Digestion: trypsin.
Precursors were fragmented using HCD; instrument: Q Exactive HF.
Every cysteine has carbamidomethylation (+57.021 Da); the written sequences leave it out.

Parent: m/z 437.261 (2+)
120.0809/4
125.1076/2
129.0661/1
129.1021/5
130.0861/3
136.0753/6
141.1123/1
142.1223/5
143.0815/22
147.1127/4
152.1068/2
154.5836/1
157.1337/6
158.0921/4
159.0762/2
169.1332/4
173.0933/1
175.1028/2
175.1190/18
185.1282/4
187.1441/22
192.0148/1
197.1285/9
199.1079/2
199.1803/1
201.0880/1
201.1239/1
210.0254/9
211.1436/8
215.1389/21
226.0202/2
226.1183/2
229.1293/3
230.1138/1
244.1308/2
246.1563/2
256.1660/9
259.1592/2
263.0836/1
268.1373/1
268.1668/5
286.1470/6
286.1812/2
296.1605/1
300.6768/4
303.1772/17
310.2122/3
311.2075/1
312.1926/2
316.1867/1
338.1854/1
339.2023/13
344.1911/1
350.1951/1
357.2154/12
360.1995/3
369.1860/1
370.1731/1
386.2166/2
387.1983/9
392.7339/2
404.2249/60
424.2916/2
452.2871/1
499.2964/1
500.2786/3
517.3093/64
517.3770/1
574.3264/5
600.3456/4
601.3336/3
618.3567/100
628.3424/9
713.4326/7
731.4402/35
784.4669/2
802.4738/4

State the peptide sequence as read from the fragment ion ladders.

With a charge of 2+, the precursor at m/z 437.261 amounts to 872.507 Da as a neutral molecule.

With water plus a proton (19.018) as the starting point, the y ladder from the C-terminus reads:
y1 175.1190: +156.1012 = R
y2 246.1563: +71.0373 = A
y4 404.2249: +158.0686 = a gap, perhaps A + S, or G + T
y5 517.3093: +113.0844 = L/I
y6 618.3567: +101.0474 = T
y7 731.4402: +113.0835 = L/I
Gap from the last y ion to MH+: 142.07 = a mass that would fit A + A

Beginning at a proton (1.007), read the b ions from the N-terminus:
b 143.0815: +142.0742 = a mass that would fit A + A
b 256.1660: +113.0845 = L/I
b 357.2154: +101.0494 = T

What the steps support is [gap 142.0742]LTL[gap 158.0686]AR; they leave the rest open. I and L are not distinguished.

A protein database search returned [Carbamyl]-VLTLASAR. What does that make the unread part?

[Carbamyl]-V accounts for the 142.0742 gap (calc. 142.074).
AS accounts for the 158.0686 gap (calc. 158.069).
Whole peptide: calculated 872.508 Da, measured 872.507.

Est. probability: 0.90
Peaks accounted for: 618.36 [y_6], 517.31 [y_5], 404.22 [y_4], 731.44 [y_7], 143.08 [b_1], 187.14 [int(LT-CO)], 215.14 [int(LT)], 175.12 [y_1], 339.20 [b_3-H2O], 357.22 [b_3], 256.17 [b_2], 387.20 [y_4-NH3], 197.13 [int(LT-H2O)], 713.43 [y_7-H2O], 157.13 [int(LA-CO)], 185.13 [int(LA)], 300.68 [y_6-H2O++], 158.09 [y_1-NH3], 600.35 [y_6-H2O], 229.13 [y_2-NH3], 601.33 [y_6-NH3], 500.28 [y_5-NH3], 159.08 [int(AS)], 246.16 [y_2], 386.22 [y_4-H2O], 259.16 [y_5++], 499.30 [y_5-H2O], 230.11 [int(ASA)], 452.29 [b_4-H2O]